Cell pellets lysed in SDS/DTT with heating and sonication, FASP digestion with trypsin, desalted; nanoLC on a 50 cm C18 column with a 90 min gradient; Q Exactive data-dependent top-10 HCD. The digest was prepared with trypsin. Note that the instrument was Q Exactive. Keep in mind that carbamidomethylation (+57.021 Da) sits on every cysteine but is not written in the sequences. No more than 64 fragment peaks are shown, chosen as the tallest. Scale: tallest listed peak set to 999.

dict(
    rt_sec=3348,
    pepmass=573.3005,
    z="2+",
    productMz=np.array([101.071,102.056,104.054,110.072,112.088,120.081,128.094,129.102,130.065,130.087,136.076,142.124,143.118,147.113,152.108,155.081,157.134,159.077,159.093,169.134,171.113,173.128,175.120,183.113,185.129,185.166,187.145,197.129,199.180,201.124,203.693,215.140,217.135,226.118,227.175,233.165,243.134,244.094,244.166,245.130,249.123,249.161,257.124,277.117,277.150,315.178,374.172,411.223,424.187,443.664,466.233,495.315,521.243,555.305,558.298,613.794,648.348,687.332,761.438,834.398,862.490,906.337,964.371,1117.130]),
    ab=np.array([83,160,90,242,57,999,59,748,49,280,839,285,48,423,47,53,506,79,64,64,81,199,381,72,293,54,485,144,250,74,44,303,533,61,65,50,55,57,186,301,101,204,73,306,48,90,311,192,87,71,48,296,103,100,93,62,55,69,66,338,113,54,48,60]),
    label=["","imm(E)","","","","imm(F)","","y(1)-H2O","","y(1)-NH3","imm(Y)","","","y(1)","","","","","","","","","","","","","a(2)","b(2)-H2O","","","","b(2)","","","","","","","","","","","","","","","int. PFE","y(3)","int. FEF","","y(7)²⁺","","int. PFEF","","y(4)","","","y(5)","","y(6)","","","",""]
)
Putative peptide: ITPFEFYTK [high, 99%]
Modified residues: none | Monoisotopic mass: 1144.5805 Da | Intensity explained: 47% | Cleavages seen: 6 of 8 | Source protein: Sugar (Glycoside-Pentoside-Hexuronide) transporter (HMPREF9195_01025, A0AA87NN01) | Order taken from the database: I1-T2, Y7-T8